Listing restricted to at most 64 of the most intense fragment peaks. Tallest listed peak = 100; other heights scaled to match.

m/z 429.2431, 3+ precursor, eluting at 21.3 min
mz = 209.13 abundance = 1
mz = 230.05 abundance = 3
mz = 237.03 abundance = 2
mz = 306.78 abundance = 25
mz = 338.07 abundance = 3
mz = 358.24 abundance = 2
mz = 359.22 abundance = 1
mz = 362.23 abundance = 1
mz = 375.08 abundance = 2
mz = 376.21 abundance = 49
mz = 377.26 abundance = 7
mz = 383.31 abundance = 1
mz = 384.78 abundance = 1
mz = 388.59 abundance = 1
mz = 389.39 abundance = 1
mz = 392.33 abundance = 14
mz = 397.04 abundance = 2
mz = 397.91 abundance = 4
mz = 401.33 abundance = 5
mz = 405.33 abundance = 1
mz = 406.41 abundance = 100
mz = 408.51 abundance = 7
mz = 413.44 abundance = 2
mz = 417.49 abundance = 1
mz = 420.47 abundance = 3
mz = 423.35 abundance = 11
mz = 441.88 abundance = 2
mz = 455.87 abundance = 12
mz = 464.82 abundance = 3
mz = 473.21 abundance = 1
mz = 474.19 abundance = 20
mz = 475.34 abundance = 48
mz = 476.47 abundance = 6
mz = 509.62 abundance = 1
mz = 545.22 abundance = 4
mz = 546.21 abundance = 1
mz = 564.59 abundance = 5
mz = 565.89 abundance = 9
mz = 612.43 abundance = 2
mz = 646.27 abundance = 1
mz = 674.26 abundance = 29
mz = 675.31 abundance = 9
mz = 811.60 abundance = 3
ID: [+229.1629]-EDAEHVK[+229.1629]
Reliability: near certain, 99%
Also possible: none
Monoisotopic mass: 1284.7080 Da | Precursor mass error: -0.4 ppm | Intensity explained: 79% | Protein's organism: Mus musculus | Observed mass: 1284.707 Da
Fragment matches:
306.78,y3++
376.21,y1
377.26,y1 13C
406.41,b5++
423.35,precursor-H2O+++
455.87,b6++
474.19,b2
475.34,y2
476.47,y2 13C
545.22,b3
546.21,b3 13C
612.43,y3
674.26,b4
675.31,b4 13C

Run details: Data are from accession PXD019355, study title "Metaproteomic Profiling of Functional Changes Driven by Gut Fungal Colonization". Sampled organism(s): Mus musculus. Conditions of this sample: material: jejunal tissue. Protease for the digest: trypsin. MS2 spectra: CID, acquired on Orbitrap Fusion Lumos. The fragment scans are low resolution (about ±0.5 m/z).